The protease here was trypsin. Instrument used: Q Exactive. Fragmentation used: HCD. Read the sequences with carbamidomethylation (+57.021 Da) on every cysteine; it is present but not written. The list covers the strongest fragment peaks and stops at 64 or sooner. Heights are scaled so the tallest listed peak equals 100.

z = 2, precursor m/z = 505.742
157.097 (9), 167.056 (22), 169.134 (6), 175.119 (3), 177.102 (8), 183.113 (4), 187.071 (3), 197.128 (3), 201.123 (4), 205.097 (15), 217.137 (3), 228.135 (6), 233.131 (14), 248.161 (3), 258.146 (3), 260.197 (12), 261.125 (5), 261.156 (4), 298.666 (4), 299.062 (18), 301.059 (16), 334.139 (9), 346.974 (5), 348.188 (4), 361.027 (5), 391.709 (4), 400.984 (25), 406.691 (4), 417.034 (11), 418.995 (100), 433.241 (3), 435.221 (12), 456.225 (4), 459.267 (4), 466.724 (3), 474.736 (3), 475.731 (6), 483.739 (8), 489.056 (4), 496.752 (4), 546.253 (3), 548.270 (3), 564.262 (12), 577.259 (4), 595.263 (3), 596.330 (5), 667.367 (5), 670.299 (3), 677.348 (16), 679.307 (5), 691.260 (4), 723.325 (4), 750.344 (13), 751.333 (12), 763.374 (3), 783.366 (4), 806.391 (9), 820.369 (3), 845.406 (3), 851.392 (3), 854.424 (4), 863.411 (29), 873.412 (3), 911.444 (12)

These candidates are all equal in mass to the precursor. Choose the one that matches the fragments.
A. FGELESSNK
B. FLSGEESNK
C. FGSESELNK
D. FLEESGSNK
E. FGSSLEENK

(A)
Looking at matched b and y ions, we get 9 for A, 4 for B, 5 for C, 4 for D and 5 for E.

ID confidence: secure, 99%
Peak assignments: 261.156 -> y2; 348.188 -> y3; 435.221 -> y4; 564.262 -> y5; 677.348 -> y6; 806.391 -> y7; 863.411 -> y8; 205.097 -> b2; 334.139 -> b3; 546.253 -> y5-H2O; 845.406 -> y8-H2O; 177.102 -> a2